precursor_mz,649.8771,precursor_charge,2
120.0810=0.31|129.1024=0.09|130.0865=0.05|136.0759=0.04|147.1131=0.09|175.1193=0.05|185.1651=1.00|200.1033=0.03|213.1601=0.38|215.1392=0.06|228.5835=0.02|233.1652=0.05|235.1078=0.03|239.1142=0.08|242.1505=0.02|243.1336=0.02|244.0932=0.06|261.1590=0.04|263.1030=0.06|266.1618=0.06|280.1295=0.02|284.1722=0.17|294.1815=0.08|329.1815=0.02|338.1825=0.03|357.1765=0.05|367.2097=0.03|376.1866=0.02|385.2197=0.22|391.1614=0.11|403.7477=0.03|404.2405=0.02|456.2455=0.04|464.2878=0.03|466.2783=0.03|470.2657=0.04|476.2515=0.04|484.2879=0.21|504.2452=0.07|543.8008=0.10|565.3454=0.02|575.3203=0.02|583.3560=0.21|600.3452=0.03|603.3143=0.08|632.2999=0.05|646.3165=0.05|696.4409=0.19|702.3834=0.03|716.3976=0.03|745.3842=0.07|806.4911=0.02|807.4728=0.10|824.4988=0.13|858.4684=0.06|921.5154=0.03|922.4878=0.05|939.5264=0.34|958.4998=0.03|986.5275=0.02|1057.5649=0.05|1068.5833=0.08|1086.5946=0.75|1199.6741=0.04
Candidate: VIFDQLVVTHK [very strong, 99%]
Mods: none
Elemental formula: C61H99N15O16
Theoretical neutral mass: 1297.7394 Da
Mass error: +0.2 ppm
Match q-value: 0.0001
Precursor neutral mass: 1297.740 Da
Residues the ladder does not order: none
Identified fragments:
  185.17 a2
  1086.59 y9
  213.16 b2
  939.53 y8
  120.08 imm. F
  385.22 y3
  484.29 y4
  583.36 y5
  696.44 y6
  284.17 y2
  824.50 y7
  391.16 internal-FDQ
  807.47 y7-NH3
  543.80 y9(2+)
  129.10 y1-H2O
  147.11 y1
  603.31 b5
  1068.58 y9-H2O
  239.11 internal-TH
  504.25 internal-IFDQ
  266.16 y2-H2O
  263.10 internal-FD
  244.09 internal-DQ
  357.18 internal-DQL
  233.17 internal-IF-CO
  130.09 y1-NH3
  456.25 internal-DQLV
  261.16 internal-IF
  470.27 y8(2+)
  1199.67 y10
  235.11 internal-FD-CO
  600.35 y10(2+)
  716.40 b6
  403.75 y7-H2O(2+)
  466.28 y4-H2O
  367.21 y3-H2O
  921.52 y8-H2O
  338.18 internal-VTH
  376.19 internal-IFD
  806.49 y7-H2O
  404.24 y7-NH3(2+)
  242.15 internal-QL
  565.35 y5-H2O
  575.32 a5

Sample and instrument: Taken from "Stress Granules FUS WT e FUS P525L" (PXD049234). Biological source: Homo sapiens. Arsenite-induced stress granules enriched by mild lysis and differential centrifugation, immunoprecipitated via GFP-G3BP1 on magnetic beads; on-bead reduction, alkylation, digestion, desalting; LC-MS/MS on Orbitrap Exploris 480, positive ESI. Sample conditions: material: stress granule immunoprecipitate; genotype: FUS wild type; treatment: anti-GFP pull-down (GFP-G3BP1); stress: sodium arsenite 0.5 mM. Protein cleavage by trypsin. Mass spectrometer: Orbitrap Exploris 480. Fragmentation method: HCD.